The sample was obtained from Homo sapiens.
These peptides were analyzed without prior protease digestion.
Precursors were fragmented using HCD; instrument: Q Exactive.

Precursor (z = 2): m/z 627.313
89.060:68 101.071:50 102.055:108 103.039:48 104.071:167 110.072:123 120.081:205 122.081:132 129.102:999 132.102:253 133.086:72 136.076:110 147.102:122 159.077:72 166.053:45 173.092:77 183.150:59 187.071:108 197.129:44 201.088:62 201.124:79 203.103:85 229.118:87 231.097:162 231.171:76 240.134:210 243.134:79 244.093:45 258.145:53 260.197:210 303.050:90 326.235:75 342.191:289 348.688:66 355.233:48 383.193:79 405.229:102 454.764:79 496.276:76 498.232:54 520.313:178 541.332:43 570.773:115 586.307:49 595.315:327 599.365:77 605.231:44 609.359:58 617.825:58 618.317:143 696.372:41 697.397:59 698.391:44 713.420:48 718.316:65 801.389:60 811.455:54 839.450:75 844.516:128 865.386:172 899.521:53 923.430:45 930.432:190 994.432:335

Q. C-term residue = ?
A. Leucine or isoleucine, symbol L/I.

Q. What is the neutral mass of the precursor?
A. Applying (m/z − 1.00728) × 2 yields 1252.611 Da.

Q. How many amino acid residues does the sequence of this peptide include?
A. The peptide is 10 residues long.

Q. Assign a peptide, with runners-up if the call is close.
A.
* GEM[Oxidation]RDLFEKL - high, 99%

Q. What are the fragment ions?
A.
mz,ion
132.102,y1+
260.197,y2+
187.071,b2+
605.231,b5+
718.316,b6+
865.386,b7+
994.432,b8+
801.389,b7-CH4SO+
930.432,b8-CH4SO+
159.077,a2+
595.315,parent-CH4SO++
102.055,immonium E
120.081,immonium F

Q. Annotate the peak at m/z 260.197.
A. m/z 260.197 is due to y2+, that is, the last 2 residues (KL), charge 1+.

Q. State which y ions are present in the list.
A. y1 and y2.

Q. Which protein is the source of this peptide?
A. MAX gene-associated protein (MGA, Q8IWI9), residues 2437 to 2446.